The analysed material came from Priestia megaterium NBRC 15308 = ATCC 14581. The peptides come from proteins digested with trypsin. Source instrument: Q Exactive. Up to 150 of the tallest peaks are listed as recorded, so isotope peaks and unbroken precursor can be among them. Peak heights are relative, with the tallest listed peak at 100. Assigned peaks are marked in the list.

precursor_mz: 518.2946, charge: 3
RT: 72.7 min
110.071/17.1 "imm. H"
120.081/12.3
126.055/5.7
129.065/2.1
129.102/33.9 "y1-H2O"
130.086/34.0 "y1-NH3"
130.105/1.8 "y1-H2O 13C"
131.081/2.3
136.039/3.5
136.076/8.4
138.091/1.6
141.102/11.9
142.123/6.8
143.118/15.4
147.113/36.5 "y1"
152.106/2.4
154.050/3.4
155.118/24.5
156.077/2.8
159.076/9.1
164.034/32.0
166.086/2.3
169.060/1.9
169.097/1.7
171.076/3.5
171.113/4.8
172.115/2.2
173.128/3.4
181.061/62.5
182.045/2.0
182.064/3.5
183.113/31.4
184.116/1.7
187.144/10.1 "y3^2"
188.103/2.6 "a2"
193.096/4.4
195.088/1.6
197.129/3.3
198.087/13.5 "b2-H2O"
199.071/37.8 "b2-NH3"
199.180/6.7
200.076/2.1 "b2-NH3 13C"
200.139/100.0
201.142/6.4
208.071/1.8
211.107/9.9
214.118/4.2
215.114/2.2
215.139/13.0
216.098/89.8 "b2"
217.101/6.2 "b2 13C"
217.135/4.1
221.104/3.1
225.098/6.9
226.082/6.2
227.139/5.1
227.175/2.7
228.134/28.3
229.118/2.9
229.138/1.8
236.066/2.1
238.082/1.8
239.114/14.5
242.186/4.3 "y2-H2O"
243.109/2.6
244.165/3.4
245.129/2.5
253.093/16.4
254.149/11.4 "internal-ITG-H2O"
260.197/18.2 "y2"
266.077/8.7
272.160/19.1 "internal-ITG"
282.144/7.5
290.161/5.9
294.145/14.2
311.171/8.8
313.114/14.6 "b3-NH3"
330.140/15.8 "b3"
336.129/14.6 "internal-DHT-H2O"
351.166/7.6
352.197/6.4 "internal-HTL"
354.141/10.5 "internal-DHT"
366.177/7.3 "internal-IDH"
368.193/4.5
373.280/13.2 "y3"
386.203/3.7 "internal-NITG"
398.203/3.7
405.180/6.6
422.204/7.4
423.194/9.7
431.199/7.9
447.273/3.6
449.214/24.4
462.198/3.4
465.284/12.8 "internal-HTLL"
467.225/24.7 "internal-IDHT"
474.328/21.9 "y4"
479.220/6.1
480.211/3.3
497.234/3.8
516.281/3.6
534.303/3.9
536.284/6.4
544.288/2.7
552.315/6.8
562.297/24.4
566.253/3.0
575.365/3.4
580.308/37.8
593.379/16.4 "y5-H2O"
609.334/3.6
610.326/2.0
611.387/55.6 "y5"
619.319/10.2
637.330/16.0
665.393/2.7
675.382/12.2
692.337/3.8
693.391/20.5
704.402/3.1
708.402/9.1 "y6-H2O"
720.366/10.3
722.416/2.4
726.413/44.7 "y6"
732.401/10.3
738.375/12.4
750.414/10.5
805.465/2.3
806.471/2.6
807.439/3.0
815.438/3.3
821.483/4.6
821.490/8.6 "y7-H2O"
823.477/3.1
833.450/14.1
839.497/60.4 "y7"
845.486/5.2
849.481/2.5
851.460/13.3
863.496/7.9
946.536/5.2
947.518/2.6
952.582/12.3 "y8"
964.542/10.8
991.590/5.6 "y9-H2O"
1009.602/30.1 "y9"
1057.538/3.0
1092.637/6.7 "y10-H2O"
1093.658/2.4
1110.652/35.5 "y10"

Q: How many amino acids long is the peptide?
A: 14 amino acid residues.

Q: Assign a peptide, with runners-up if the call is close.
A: {"SQNITGIIDHTLLK": "99%"}

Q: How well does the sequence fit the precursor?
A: Expected m/z 518.2946; deviation -0.1 ppm.

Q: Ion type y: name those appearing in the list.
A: y1, y2, y3, y4, y5, y6, y7, y8, y9 and y10.

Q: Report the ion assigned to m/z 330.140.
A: m/z 330.140 is identified as b3, representing the first 3 residues (SQN), charge 1+.

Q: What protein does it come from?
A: Deoxyribose-phosphate aldolase (deoC, A0A0B6A9R5), residues 2 to 15.